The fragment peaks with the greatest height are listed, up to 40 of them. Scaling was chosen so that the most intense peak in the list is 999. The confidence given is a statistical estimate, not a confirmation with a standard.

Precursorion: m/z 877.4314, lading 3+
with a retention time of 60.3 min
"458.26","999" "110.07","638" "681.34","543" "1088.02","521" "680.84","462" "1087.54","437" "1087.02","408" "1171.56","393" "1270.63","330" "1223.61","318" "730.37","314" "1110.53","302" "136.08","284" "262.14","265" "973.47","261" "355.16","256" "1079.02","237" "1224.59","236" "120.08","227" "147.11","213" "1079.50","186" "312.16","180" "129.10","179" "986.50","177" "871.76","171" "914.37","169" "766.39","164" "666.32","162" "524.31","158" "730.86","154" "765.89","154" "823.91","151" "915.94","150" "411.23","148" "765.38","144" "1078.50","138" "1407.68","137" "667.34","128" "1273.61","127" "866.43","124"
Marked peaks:
immonium H	110.07
immonium F	120.08
y1-H2O	129.10
y1	147.11
y2	262.14
int. DPV	312.16
y4	458.26
b11 2+	680.84
b11 2+ isotope	681.34
b12 2+	730.37
b13 2+	765.89
b13 2+ isotope	766.39
precursor-NH3 3+	871.76
b16 2+	915.94
b19-NH3 2+	1078.50
b19 2+	1087.02
b9	1110.53
y11	1171.56
b10	1223.61
y12	1270.63
y13	1407.68
Assignment: DRFETIFSNLHVADNANLDPVDK
Certainty: 0.90
Other possibilities: none close
Chemical formula: C115H176N32O39
Precursor mass error: -1.9 ppm
Order taken from the database: D1-N9, D14-A16, N17-D19, P20-V21

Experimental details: Organism: Homo sapiens. Sample conditions: material: cell lysate affinity pull-down. Proteolysis: trypsin. Peptides were fragmented with HCD and the spectra were recorded on Q Exactive Plus.